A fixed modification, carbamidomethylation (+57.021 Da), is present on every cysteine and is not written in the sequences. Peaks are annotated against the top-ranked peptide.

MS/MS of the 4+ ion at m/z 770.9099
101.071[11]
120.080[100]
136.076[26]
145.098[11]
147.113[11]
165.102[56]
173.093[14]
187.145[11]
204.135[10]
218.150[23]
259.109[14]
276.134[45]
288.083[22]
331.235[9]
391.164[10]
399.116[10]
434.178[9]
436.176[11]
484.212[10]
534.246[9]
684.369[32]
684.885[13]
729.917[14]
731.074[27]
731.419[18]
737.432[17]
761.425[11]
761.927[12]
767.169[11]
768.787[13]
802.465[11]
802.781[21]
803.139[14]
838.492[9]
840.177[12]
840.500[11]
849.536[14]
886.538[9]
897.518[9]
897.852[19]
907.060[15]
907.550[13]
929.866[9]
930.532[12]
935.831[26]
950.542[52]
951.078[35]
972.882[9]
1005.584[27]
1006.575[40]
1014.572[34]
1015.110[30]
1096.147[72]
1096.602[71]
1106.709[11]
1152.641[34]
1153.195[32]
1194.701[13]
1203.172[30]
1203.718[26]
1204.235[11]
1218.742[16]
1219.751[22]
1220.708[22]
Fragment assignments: imm. Q 101.071, imm. F 120.080, imm. Y 136.076, y1 147.113, y2 204.135, b2-NH3 259.109, b2 276.134, internal-DGD 288.083, b3 391.164, y19^3 731.074, y15-H2O^2 840.500, y8 907.550, y25^3 935.831, y17^2 950.542, y18-H2O^2 1005.584, y18^2 1014.572, y20^2 1152.641, y21^2 1203.172
Possible identities: {"FQDGDLTLYQSN(deam)TILRHLGRTLGLYGK": "85%"}
Precursor mass error: +0.5 ppm | From protein: Glutathione S-transferase P (GSTP1, P09211) | Protein positions: 56-82 | Measured neutral mass: 3079.610 Da | Order taken from the database: F1-Q2, G4-L6, S11-G19, R20-Y25

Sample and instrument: The sample originates from Homo sapiens. The protein sample was treated with trypsin for digestion. These are HCD spectra.